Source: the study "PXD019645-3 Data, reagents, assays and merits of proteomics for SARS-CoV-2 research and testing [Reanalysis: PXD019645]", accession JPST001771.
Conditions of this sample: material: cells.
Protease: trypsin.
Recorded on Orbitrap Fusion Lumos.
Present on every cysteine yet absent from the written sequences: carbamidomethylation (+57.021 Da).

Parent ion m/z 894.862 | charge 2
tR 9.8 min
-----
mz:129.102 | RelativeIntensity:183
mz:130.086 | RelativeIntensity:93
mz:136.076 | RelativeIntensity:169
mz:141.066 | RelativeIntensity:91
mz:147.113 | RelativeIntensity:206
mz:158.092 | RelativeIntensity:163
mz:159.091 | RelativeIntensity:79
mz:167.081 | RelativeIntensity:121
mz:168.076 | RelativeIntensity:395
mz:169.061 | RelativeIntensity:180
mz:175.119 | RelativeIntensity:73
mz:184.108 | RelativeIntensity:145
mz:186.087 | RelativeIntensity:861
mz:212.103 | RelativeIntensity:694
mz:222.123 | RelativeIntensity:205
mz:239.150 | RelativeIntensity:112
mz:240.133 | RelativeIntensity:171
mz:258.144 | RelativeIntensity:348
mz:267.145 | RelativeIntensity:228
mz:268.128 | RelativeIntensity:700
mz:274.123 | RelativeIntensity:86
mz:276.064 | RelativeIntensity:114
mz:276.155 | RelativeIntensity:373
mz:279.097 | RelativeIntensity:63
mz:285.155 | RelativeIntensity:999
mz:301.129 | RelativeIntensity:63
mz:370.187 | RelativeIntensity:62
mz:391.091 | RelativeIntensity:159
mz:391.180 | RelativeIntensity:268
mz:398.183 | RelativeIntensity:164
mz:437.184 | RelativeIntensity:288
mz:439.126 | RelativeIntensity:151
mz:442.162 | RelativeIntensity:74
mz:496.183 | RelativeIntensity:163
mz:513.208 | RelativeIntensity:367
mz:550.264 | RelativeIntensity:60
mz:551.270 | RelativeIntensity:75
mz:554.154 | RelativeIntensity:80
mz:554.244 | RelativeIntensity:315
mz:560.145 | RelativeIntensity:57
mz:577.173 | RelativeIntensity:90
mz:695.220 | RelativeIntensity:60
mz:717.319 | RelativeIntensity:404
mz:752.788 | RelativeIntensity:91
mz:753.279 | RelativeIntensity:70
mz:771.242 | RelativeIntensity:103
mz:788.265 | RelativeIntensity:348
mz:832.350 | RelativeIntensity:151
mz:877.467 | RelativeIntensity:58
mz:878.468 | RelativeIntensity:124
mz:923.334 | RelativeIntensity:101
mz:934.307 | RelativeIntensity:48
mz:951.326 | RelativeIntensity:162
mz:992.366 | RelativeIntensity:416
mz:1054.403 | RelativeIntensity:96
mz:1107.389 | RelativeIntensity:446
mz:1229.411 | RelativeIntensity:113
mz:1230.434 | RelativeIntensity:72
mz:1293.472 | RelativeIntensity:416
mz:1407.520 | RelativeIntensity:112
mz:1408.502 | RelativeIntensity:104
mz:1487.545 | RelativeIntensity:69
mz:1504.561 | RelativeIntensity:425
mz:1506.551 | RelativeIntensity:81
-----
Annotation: b3 at 285.155, b2 at 186.087, b3-NH3 at 268.128, int. PN at 212.103, y8 at 1107.389, y11 at 1504.561, y7 at 992.366, y9 at 1293.472, b2-H2O at 168.076, y2 at 276.155, int. PNWD at 513.208, y2-H2O at 258.144, int. PNWDCD at 788.265, y4 at 554.244, y3 at 391.180, b3-H2O at 267.145, y1 at 147.113, y1-H2O at 129.102, b2-NH3 at 169.061, Imm-Y at 136.076, int. PNW at 398.183, a2 at 158.092, int. DCD at 391.091, int. CDY at 439.126, int. PN-CO at 184.108, int. DC at 276.064, y10 at 1407.520, b9-H2O at 1054.403, y1-NH3 at 130.086, y11++ at 752.788, int. WDCD at 577.173, int. DCDY at 554.154, Imm-W at 159.091, int. DYY at 442.162, y11-NH3 at 1487.545, int. NW at 301.129, int. DY at 279.097
Peptide matches: {"QGVPNWDCDYYDEK": 0.99}
Molecular formula: C78H105N19O28S; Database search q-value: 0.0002